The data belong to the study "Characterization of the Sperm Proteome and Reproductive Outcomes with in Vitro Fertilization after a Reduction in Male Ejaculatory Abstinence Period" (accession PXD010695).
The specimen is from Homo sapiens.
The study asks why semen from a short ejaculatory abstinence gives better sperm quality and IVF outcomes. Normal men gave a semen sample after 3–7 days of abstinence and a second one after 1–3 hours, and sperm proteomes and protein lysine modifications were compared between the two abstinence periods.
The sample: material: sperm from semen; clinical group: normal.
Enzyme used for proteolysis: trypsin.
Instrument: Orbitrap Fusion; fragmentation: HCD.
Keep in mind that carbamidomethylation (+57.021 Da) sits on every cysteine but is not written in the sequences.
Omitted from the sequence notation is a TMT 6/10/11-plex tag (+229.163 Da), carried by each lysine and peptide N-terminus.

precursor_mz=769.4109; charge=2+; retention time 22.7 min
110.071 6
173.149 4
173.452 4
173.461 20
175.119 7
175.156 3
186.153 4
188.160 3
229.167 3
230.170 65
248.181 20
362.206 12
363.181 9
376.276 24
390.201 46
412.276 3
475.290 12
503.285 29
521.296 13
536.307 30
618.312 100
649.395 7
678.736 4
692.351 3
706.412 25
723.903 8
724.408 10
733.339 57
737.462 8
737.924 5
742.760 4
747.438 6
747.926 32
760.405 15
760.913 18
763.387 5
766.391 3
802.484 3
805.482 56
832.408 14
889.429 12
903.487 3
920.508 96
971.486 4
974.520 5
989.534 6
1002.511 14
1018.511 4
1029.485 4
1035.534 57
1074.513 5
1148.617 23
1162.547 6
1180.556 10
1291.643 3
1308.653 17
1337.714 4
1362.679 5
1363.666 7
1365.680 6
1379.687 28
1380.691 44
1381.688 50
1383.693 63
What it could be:
1. CLN(+0.98)DVGICK (high, 99%)
PTMs: deamidation on N3
Formula: C59[13C]8H114N14[15N]2O20S2
Precursor mass error: +1.7 ppm
Cleavages seen: 8 of 8
From protein: Beta-defensin 126 (DEFB126, Q9BYW3)
Order not fixed by the main ion series: none
What each peak is: 376.28 [y1 +K] | 536.31 [y2 +C] | 649.40 [y3 +I] | 706.41 [y4 +G] | 805.48 [y5 +V] | 920.51 [y6 +D] | 1035.53 [y7 +N(+0.98)] | 1148.62 [y8 +L] | 390.20 [b1 +C] | 503.29 [b2 +L] | 618.31 [b3 +N(+0.98)] | 733.34 [b4 +D] | 832.41 [b5 +V] | 889.43 [b6 +G] | 1002.51 [b7 +I] | 1162.55 [b8 +C] | 903.49 [y6-17] | 1018.51 [y7-17] | 362.21 [a1] | 475.29 [a2] | 974.52 [a7] | 760.41 [precursor-18^2] | 230.17 [cleaved tag] | 760.91 [precursor-18^2 iso1]